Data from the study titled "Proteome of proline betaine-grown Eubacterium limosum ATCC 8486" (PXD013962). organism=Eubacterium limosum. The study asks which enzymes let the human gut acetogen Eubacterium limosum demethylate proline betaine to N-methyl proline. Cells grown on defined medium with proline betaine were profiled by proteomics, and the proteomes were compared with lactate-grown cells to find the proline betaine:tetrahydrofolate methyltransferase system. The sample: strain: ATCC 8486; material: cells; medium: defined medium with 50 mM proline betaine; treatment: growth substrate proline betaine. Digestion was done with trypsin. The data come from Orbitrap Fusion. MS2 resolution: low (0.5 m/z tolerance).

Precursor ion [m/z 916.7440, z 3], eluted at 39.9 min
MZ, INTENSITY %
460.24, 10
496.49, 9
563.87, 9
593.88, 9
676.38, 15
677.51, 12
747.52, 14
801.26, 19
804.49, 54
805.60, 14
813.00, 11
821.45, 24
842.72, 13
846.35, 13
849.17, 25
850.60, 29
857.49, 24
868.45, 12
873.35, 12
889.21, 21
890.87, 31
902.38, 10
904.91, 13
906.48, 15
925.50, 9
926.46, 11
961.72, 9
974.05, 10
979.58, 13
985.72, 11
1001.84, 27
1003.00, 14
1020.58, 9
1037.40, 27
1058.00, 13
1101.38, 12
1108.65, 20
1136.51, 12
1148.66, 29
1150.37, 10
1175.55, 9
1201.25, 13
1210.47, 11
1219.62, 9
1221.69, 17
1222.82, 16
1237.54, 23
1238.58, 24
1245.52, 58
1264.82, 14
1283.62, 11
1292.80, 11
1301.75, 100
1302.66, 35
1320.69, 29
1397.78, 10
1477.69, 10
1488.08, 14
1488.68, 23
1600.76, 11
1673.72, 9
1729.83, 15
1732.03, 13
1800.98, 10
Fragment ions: 460.24 = y4, 804.49 = y8, 1148.66 = y11, 813.00 = y15++, 1237.54 = b12, 1600.76 = b15, 801.26 = b15++, 1729.83 = b16, 1301.75 = b25++, 1219.62 = b12-H2O, 1292.80 = b25-H2O++, 676.38 = b7 or y6, 1001.84 = y18++ or b19++, 1037.40 = y19++ or b20++, 805.60 = y8 isotope
Match: GFPDDGSADDFISYIESQGASEEALK
Assignment confidence: 90%
Lower-ranked matches: none
Molecular formula: C119H174N28O47
Precursor error: +0.6 ppm
Explained intensity: 33%
Neutral mass: 2747.210 Da
Stretches of unproven order: G1-F11, S13-I15, S17-Q18, G19-E22, E23-L25